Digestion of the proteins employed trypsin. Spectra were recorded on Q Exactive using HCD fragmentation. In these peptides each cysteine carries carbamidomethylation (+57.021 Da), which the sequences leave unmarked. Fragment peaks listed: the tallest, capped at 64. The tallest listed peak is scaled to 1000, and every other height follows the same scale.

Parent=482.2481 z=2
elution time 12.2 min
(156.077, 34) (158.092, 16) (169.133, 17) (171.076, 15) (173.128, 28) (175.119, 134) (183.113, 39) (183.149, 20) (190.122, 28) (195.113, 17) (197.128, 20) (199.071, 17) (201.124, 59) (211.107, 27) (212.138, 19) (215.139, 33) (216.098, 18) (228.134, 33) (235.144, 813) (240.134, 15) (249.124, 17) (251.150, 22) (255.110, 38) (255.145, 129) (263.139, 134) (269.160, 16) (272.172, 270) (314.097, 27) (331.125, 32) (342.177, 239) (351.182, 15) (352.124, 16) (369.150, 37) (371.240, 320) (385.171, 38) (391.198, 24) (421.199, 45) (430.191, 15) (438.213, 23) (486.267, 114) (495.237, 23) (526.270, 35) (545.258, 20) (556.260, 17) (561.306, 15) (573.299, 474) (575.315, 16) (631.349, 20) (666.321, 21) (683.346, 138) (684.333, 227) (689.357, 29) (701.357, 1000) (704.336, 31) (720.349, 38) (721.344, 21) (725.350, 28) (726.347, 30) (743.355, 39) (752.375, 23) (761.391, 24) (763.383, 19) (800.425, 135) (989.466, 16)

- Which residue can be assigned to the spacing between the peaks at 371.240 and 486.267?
  Observed 115.027, residue mass 115.027, matched to aspartate (D).

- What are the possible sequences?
  YVQSDVPR
Estimated probability: 99%
Not ruled out: none

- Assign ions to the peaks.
  y1 +R at 175.119, y2 +P at 272.172, y3 +V at 371.240, y4 +D at 486.267, y5 +S at 573.299, y6 +Q at 701.357, y6^2 at 351.182, y7 +V at 800.425, b2 +YV at 263.139, b3 +Q at 391.198, y1-NH3 at 158.092, y2-NH3 at 255.145, y6-H2O at 683.346, y6-NH3 at 684.333, y6-H2O^2 at 342.177, a2 at 235.144, int(VP-CO) at 169.133, int(VP) at 197.128, int(QS) at 216.098, int(VQ) at 228.134, int(QSD) at 331.125, int(VQSD) at 430.191

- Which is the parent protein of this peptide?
  Acyl-coenzyme A oxidase (LOC104233747, A0A1U7X3Q7, Nicotiana sylvestris), residues 267 to 274; the same sequence is also encoded elsewhere (other genes: 3).

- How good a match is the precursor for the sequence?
  By calculation the m/z is 482.2483, which means an error of -0.5 ppm.

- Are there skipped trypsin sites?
  None were missed.

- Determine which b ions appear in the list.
  b2 and b3.